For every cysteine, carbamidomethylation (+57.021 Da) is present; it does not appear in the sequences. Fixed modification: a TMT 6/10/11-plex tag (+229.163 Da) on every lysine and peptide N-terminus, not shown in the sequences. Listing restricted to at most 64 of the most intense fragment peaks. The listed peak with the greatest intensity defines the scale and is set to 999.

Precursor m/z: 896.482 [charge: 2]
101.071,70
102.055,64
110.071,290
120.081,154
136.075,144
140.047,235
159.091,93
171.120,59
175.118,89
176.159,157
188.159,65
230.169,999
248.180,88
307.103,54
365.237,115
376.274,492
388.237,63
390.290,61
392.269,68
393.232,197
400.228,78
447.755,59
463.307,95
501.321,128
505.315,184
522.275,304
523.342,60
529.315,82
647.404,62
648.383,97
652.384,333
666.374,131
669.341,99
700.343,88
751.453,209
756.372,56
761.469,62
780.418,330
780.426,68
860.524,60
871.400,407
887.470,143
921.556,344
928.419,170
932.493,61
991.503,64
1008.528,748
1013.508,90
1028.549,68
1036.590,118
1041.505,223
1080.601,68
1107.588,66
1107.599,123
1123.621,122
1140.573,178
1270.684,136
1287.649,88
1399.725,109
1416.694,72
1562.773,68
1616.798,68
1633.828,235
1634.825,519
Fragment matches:
- 376.274: y1
- 505.315: y2
- 652.384: y3
- 751.453: y4
- 921.556: y6
- 1036.590: y7
- 1123.621: y8
- 1270.684: y9
- 1399.725: y10
- 393.232: b1
- 522.275: b2
- 669.341: b3
- 756.372: b4
- 871.400: b5
- 928.419: b6
- 1041.505: b7
- 1140.573: b8
- 1287.649: b9
- 1416.694: b10
- 365.237: a1
- 1013.508: a7
- 887.470: parent-H2O++
- 102.055: imm(E)
- 120.081: imm(F)
- 136.075: imm(Y)
- 230.169: whole tag
Suggested sequence: YEFSDGIVFEK (confident, 99%)
Protein: MORN repeat-containing protein 5 (NEMVEDRAFT_v1g96563, A7RX22)
Position in protein: 70-80

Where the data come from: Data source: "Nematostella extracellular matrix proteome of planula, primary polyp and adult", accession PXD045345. The biological material was derived from Nematostella vectensis. The sample: material: decellularized mesoglea (extracellular matrix). Enzyme used for proteolysis: trypsin. Which instrument? Q Exactive.